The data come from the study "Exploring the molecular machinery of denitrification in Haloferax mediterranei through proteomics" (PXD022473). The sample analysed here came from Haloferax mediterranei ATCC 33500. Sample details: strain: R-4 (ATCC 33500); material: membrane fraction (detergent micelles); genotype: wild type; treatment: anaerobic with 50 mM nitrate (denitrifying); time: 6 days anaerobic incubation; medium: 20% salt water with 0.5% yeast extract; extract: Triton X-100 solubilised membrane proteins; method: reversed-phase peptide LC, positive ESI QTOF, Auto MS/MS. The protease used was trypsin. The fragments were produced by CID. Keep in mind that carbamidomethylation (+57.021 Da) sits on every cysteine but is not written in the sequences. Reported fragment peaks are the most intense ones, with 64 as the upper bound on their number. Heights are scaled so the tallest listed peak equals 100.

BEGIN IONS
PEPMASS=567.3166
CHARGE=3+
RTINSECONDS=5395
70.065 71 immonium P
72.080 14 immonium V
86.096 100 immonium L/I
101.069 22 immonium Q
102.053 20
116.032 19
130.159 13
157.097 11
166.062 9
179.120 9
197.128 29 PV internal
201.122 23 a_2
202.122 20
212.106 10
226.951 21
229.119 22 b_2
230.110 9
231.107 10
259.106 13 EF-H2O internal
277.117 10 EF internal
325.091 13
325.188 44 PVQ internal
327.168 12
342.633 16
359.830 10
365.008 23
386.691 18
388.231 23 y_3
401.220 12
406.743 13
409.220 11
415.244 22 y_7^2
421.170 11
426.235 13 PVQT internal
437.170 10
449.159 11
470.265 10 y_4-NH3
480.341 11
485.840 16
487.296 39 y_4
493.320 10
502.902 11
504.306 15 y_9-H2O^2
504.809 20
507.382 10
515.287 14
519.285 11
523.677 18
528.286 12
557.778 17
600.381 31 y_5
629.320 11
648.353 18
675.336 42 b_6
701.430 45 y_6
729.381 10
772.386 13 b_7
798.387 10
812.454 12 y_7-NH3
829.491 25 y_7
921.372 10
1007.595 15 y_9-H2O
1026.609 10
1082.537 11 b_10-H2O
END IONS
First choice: LDEFGIPVQTLVVNR (0.99)
Modifications: none; Mass error: -1.5 ppm; Matched intensity: 55%; Protein's organism: Haloferax mediterranei; Order not shown by the fragments: L1-D2, E3-I6, V13-R15